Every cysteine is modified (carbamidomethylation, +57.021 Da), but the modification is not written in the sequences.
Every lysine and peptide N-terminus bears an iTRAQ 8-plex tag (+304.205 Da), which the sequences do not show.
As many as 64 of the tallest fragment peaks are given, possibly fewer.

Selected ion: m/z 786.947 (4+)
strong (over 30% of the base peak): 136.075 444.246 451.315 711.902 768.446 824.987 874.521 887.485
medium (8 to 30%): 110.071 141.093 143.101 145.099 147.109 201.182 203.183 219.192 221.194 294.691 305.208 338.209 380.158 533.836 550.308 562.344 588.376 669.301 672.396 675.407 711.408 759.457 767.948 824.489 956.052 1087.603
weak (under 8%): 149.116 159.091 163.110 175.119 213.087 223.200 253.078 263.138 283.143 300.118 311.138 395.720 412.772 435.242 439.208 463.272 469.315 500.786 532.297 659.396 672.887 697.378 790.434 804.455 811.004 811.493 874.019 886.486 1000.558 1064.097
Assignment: SKLEGPSDLIVYFSLPDSHK (prob. 0.99)
Elemental formula: C123[13C]21H230N33[15N]3O41; Explained intensity: 68%; Bond coverage: 16 of 19; Species: Penaeus vannamei; Measured neutral mass: 3143.759 Da
Peak identities: 768.446 (b9 2+); 824.987 (b10 2+); 711.902 (b8 2+); 887.485 (y5); 874.521 (b11 2+); 136.075 (imm. Y); 451.315 (y1); 444.246 (y5 2+); 110.071 (imm. H); 675.407 (y3); 533.836 (b4 2+); 956.052 (b12 2+); 338.209 (y3 2+); 588.376 (y2); 294.691 (y2 2+); 1087.603 (y7); 562.344 (b5 2+); 500.786 (y6 2+); 790.434 (y4); 435.242 (y5-H2O 2+); 412.772 (b2 2+); 300.118 (int. PSD); 283.143 (int. YF-CO); 1000.558 (y6); 263.138 (int. VY); 1064.097 (b14-H2O 2+); 469.315 (b3 2+); 395.720 (y4 2+); 213.087 (int. PD); 311.138 (int. YF)

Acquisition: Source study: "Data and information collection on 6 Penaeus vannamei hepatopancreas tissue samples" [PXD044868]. Species sampled: Penaeus vannamei. The protease here was trypsin. The mass spectrometer used for acquisition was Q Exactive HF.